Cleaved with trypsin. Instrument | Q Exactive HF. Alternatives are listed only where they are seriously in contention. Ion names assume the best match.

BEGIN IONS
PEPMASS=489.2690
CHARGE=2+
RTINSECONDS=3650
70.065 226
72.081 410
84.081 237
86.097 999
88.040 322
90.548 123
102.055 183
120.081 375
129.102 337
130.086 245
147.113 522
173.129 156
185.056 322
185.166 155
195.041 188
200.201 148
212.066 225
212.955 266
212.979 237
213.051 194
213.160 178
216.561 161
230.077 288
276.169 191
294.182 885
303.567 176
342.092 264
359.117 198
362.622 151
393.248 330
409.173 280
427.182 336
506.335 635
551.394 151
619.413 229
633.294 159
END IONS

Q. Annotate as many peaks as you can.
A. 72.081: immonium V | 84.081: immonium K-NH3 | 86.097: immonium L/I | 88.040: a1 | 102.055: immonium E | 120.081: immonium F | 129.102: y1-H2O | 130.086: y1-NH3 | 147.113: y1 | 185.166: internal LV-CO | 212.066: b2-H2O | 213.051: b2-NH3 | 213.160: internal LV | 230.077: b2 | 276.169: y2-H2O | 294.182: y2 | 342.092: b3-NH3 | 359.117: b3 | 393.248: y3 | 506.335: y4 | 619.413: y5

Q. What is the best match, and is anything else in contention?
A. DNELLVFK (prob. 99%)

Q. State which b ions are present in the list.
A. b2 and b3.

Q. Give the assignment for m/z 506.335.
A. m/z 506.335 = y4; the last 4 residues (LVFK), charge 1+.